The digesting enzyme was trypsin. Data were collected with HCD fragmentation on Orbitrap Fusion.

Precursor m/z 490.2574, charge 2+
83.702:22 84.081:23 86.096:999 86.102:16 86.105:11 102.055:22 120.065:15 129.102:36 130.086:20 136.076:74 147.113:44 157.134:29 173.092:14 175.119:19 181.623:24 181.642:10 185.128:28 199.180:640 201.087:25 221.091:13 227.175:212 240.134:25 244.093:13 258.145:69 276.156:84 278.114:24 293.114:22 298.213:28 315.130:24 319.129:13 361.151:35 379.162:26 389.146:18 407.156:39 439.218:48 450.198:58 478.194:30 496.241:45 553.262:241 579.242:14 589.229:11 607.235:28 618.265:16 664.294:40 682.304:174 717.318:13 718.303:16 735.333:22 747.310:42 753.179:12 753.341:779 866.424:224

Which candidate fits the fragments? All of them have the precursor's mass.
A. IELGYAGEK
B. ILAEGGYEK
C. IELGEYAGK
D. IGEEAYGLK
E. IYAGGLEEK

Choice B, ILAEGGYEK.

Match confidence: 0.99
Peak annotations:
147.113	y1
276.156	y2
439.218	y3
496.241	y4
553.262	y5
682.304	y6
753.341	y7
866.424	y8
227.175	b2
298.213	b3
129.102	y1-H2O
130.086	y1-NH3
258.145	y2-H2O
664.294	y6-H2O
735.333	y7-H2O
199.180	a2
157.134	internal LA-CO
173.092	internal AE-CO
185.128	internal LA
201.087	internal AE
221.091	internal GY
244.093	internal EGG
278.114	internal GGY
293.114	internal YE
315.130	internal AEGG
407.156	internal EGGY
84.081	Imm-K-NH3
86.096	Imm-L/I
102.055	Imm-E
136.076	Imm-Y